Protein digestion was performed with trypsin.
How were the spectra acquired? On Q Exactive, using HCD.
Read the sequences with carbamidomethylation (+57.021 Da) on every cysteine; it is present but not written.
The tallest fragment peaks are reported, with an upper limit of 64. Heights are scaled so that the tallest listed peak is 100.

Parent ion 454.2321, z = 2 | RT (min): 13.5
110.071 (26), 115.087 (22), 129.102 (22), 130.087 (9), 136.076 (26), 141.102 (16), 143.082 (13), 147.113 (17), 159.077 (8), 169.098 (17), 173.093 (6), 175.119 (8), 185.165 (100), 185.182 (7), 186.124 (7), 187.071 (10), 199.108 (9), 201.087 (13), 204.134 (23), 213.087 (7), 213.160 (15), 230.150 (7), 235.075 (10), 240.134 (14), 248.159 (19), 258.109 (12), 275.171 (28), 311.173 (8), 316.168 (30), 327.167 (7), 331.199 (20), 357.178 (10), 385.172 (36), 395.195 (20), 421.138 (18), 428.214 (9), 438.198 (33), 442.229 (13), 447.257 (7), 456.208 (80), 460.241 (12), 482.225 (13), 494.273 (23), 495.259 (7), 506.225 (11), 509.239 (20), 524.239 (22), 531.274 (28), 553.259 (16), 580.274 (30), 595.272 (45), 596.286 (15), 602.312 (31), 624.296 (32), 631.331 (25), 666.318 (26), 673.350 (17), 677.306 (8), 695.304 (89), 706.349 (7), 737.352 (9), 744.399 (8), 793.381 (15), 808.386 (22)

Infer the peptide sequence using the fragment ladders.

From precursor m/z 454.2321 and charge 2+, the neutral mass comes to 906.450 Da.

y ions in order from the C-terminus, measured from water plus a proton (19.018):
y1 147.113: +128.095 = K
y2 204.134: +57.021 = G
y3 275.171: +71.037 = A
y4 438.198: +163.027 = M(+31.99)
y5 509.239: +71.041 = A
y6 580.274: +71.035 = A
y7 695.304: +115.030 = D
y8 808.386: +113.082 = L/I
Last y ion to MH+: 99.07 = V

The assignment is VLDAAM(diox)AGK, and calculation gives its mass as 906.448 Da. The ladders do not distinguish L from I.

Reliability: high, 90%
Identified fragments:
m/z 129.102: y1-H2O
m/z 130.087: y1-NH3
m/z 147.113: y1
m/z 185.165: a2
m/z 186.124: y2-H2O
m/z 204.134: y2
m/z 213.160: b2
m/z 258.109: internal DAA
m/z 275.171: y3
m/z 421.138: internal DAAM(diox)
m/z 438.198: y4
m/z 509.239: y5
m/z 580.274: y6
m/z 695.304: y7
m/z 808.386: y8